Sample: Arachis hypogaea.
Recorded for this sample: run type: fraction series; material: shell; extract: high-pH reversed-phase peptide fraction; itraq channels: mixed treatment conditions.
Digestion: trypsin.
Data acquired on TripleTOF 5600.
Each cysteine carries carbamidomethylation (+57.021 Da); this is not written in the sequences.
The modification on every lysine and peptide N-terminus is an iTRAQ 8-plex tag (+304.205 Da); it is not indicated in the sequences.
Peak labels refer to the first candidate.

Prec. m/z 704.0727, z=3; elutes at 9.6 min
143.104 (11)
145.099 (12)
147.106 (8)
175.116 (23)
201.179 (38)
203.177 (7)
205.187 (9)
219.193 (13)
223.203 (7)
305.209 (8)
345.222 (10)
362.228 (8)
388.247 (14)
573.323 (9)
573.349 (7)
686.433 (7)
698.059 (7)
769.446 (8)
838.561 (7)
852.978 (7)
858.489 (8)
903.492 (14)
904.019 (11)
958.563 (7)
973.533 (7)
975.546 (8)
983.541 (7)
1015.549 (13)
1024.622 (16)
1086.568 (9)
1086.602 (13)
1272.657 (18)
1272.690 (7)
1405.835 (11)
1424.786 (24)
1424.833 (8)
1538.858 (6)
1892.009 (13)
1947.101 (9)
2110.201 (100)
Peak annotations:
mz,ion
2110.201,p
1424.786,b9
175.116,y1
1272.657,y13
1024.622,b4
1086.602,y11
1015.549,y10
345.222,y3
305.209,tag ion
769.446,b10^2
686.433,y6
852.978,y14^2
698.059,p-H2O^3
838.561,b2
Leading candidate: TKGEAGTGNIVEAVR (99%)
Modified residues: only the fixed ones | Elemental formula: C76[13C]14H156N26[15N]2O29 | Error: -1.9 ppm | Bond coverage: 8 of 14 | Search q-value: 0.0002 | Source protein: pyridoxal 5'-phosphate synthase (glutamine hydrolyzing) (Ahy_A10g051260, A0A444WX78) | Species: Arachis hypogaea | Stretches of unproven order: G3-E4, G6-N9, V11-E12, A13-V14